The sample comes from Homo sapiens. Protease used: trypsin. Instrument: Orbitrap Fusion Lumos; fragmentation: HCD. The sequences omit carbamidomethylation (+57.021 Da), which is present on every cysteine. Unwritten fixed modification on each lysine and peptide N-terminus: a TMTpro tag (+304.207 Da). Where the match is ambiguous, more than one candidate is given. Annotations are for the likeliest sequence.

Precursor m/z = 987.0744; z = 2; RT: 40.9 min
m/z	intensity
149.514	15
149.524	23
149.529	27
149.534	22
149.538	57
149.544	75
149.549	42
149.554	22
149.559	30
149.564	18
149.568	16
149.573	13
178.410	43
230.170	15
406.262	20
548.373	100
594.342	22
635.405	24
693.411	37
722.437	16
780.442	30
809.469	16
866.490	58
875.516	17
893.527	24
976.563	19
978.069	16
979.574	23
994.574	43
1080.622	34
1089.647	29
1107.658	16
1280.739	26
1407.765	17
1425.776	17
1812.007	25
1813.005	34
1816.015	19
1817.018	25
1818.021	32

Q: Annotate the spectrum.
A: {"y2": 548.373, "y3": 635.405, "y4": 722.437, "y5": 809.469, "y6": 866.490, "y7": 979.574, "y8": 1080.622, "y10": 1280.739, "b1": 406.262, "b3": 594.342, "b4": 693.411, "b5": 780.442, "b6": 893.527, "b7": 994.574, "b8": 1107.658, "b12": 1425.776, "b6-18": 875.516, "b7-18": 976.563, "b8-18": 1089.647, "b12-18": 1407.765, "p-18(2+)": 978.069}

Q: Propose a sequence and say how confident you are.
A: TTSVSLTIGSSSPK
Confidence: almost certain

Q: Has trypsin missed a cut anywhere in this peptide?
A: No missed sites.

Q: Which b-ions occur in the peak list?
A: b1, b3, b4, b5, b6, b7, b8 and b12.

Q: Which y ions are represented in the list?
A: y2, y3, y4, y5, y6, y7, y8 and y10.

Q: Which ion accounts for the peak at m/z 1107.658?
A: m/z 1107.658 is b8: the first 8 residues (TTSVSLTI), charge 1+.